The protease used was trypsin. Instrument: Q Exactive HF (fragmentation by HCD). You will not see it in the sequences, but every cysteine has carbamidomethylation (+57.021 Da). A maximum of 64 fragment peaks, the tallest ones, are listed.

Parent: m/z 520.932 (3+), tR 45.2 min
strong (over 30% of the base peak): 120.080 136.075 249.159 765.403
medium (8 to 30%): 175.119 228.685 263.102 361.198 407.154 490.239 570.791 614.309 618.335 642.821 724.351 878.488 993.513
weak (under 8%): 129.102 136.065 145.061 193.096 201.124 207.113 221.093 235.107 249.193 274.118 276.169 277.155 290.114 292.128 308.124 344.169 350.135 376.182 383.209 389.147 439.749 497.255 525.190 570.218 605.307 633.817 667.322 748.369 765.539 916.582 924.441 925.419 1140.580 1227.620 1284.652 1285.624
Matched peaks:
y1 +R: 175.119
y2 +W: 361.198
y3 +E: 490.239
y4 +K: 618.335
y5 +F: 765.403
y5++: 383.209
y6 +I: 878.488
y6++: 439.749
y7 +D: 993.513
y7++: 497.255
y8 +F: 1140.580
y8++: 570.791
y9 +S: 1227.620
y9++: 614.309
y10++ +G: 642.821
y11++ +Y: 724.351
b2 +LY: 277.155
y2-NH3: 344.169
y5-NH3: 748.369
y9-H2O++: 605.307
y10-H2O++: 633.817
a2: 249.159
int GS: 145.061
int YG-CO: 193.096
int SF-CO: 207.113
int YG: 221.093
int SF: 235.107
int FD: 263.102
int GSF-H2O: 274.118
int FK: 276.169
int YGS-H2O: 290.114
int GSF: 292.128
int YGS: 308.124
int SFD: 350.135
int GSFD: 407.154
imm. F: 120.080
imm. Y: 136.075
Ranked matches:
* LYGSFDIFKEWR [very high, 99%]
Theoretical neutral mass: 1559.7773 Da | Intensity explained: 91% | Bonds covered: 11 of 11 | Order not shown by the fragments: none